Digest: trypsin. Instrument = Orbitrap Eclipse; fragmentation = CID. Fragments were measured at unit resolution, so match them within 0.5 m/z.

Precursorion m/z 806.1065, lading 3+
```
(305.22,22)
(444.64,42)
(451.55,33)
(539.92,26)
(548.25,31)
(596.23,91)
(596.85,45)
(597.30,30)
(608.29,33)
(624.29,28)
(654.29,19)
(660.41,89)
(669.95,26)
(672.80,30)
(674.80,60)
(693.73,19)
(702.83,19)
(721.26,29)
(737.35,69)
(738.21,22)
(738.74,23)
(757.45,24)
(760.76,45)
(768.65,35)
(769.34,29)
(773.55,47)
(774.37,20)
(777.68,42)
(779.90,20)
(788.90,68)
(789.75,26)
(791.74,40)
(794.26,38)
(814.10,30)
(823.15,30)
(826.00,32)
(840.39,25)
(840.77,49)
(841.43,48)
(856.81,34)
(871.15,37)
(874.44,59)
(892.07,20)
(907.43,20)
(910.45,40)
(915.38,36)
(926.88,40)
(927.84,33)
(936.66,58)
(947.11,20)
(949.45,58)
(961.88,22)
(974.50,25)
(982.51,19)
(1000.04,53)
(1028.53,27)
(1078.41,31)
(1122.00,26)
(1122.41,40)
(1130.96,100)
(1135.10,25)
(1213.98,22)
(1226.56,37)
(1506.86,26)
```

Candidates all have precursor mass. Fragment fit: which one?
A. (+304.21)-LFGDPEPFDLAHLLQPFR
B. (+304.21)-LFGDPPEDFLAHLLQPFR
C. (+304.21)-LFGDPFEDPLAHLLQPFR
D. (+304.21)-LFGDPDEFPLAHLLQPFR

Selected: D, (+304.21)-LFGDPDEFPLAHLLQPFR. The number of matched b and y ions is 11 for A, 11 for B, 13 for C and 15 for D.

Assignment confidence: 99%
Labelled peaks: 305.22 (y2-NH3); 539.92 (b7++); 548.25 (y9++); 596.23 (y10++); 660.41 (y5); 669.95 (y11++); 737.35 (b4); 738.21 (b4 M+1); 773.55 (y6); 774.37 (y6 M+1); 791.74 (y13++); 840.77 (y14++); 910.45 (y7); 949.45 (b6); 1078.41 (b7); 1122.00 (b17++); 1506.86 (b11)